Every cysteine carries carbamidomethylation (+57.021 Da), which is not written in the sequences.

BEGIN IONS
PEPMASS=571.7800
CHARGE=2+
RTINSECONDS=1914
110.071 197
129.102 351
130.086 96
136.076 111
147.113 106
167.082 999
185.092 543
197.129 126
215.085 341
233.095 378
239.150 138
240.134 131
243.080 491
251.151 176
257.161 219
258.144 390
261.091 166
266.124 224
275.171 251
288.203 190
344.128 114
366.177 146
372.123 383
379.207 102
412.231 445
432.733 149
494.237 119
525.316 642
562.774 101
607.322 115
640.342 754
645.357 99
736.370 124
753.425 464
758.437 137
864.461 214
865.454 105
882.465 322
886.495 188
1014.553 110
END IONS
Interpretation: EMELDLHQK
Chance of being right: 99%
Modified residues: none
Formula: C48H79N13O17S
Calculated monoisotopic mass: 1141.5438 Da
Cleavages seen: 7 of 8
From protein: Trichoplein keratin filament-binding protein (TCHP, Q9BT92)
Position in protein: 152-160
Organism: Homo sapiens
Order taken from the database: E1-M2
Fragment ions:
640.342	y5
525.316	y4
243.080	b2-H2O
753.425	y6
412.231	y3
258.144	y2-NH3
372.123	b3-H2O
233.095	a2
129.102	y1-H2O
882.465	y7
275.171	y2
266.124	internal HQ
257.161	y2-H2O
864.461	y7-H2O
110.071	Imm-H
251.151	internal LH
261.091	b2
432.733	y7-H2O^2
366.177	internal DLH
494.237	internal DLHQ
147.113	y1
379.207	internal LHQ
562.774	parent-H2O^2
130.086	y1-NH3

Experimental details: Sample from Homo sapiens. Protease: trypsin. Fragmentation type: HCD.